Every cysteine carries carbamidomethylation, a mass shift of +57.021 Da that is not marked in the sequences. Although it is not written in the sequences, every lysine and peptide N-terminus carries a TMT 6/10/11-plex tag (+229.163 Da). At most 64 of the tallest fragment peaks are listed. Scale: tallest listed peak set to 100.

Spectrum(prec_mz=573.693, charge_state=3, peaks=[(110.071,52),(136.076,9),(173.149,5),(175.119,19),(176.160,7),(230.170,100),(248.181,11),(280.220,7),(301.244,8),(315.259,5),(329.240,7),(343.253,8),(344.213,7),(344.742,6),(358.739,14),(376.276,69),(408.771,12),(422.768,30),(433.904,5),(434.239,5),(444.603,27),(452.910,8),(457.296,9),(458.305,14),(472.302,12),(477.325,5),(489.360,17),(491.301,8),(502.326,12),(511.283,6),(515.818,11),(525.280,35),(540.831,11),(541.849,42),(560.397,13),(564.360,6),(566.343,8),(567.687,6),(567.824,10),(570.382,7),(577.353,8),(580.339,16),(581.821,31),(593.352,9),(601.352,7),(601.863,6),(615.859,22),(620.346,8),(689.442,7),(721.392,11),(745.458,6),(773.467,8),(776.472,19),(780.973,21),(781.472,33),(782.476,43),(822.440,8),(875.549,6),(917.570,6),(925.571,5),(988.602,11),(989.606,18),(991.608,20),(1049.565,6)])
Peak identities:
- 230.170: tag ion
- 358.739: b2++
- 376.276: y1
- 422.768: b3++
- 472.302: b4++
- 489.360: y2
- 515.818: b5++
- 560.397: y3
- 567.687: precursor-H2O+++
- 580.339: b6++
- 615.859: b7++
- 689.442: y4
- 776.472: y5
Best match: KEQVSEAIK
Confidence in the match: confident, 99%
Molecular formula: C68[13C]12H138N15[15N]3O22; Theoretical neutral mass: 1718.0547 Da; Explained intensity: 34%; Bond coverage: 7 of 8; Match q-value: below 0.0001; Source protein: Microtubule-actin cross-linking factor 1 (Macf1, D3ZHV2); Species: Rattus norvegicus

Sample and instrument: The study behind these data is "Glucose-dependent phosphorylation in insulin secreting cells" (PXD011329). The specimen is from Rattus norvegicus. The sample: strain: INS-1E; material: cell lysate; medium: Krebs-Ringer bicarbonate HEPES buffer; multiplexed conditions: high glucose 16.7 mM and low glucose 2.5 mM at 5, 30 and 60 min. Digest: trypsin. The mass spectrometer was LTQ Orbitrap Elite.